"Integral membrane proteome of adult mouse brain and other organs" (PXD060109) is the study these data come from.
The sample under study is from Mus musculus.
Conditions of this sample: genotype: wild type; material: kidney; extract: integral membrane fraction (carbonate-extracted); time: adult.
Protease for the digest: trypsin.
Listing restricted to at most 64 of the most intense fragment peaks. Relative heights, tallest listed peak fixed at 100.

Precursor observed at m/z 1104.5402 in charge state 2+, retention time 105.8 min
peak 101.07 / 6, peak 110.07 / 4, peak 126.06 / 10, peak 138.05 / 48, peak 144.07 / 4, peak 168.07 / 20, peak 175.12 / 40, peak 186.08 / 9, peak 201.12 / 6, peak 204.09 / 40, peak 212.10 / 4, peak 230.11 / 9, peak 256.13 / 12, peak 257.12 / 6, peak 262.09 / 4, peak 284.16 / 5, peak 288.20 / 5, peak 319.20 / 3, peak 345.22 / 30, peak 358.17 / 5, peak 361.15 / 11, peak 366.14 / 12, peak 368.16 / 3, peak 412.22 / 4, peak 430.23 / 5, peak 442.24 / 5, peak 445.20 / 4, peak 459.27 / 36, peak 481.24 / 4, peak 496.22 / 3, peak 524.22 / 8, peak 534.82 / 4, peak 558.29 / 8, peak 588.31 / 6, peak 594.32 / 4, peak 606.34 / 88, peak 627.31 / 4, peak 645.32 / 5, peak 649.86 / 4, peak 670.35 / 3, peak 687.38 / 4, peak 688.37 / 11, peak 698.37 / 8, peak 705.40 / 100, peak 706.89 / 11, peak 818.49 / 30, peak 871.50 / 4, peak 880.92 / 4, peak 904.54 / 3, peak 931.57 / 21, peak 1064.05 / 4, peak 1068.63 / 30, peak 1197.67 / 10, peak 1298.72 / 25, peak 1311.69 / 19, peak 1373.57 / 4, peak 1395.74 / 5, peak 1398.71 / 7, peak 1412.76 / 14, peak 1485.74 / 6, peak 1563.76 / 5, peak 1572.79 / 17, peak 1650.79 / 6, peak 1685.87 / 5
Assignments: imm. Q 101.07, imm. H 110.07, y1 175.12, b2 201.12, internal TQ-18 212.10, internal TQ 230.11, internal QQ 257.12, b3-18 284.16, y2 288.20, y3 345.22, internal TQQ 358.17, internal TEH 368.16, b4-18 412.22, b4 430.23, y4-17 442.24, internal STQQ 445.20, y4 459.27, internal TEHL 481.24, y9(2+) 534.82, b5 558.29, y5 606.34, b6-18 627.31, b6 645.32, y11(2+) 649.86, y6-17 688.37, y12-17(2+) 698.37, y6 705.40, y12(2+) 706.89, y7 818.49, y15-18(2+) 880.92, y8 931.57, y9 1068.63, y10 1197.67, y11 1298.72, b12-17 1373.57, y12-17 1395.74, y12 1412.76, y13 1563.76, y14 1650.79
Suggested sequence: LSTQQSC(triox)NTEHLIVFNGIR
Posterior probability: 0.90
Runners-up: none
Modified residues: trioxidation on C7
Formula: C92H150N28O33S
Precursor error: +0.8 ppm
Backbone bonds with an ion: 16 of 18
Protein: Cubilin (Cubn, Q9JLB4)
Location: 2499-2517
Protein's organism: Mus musculus
Residues the ladder does not order: L1-S2, T3-Q4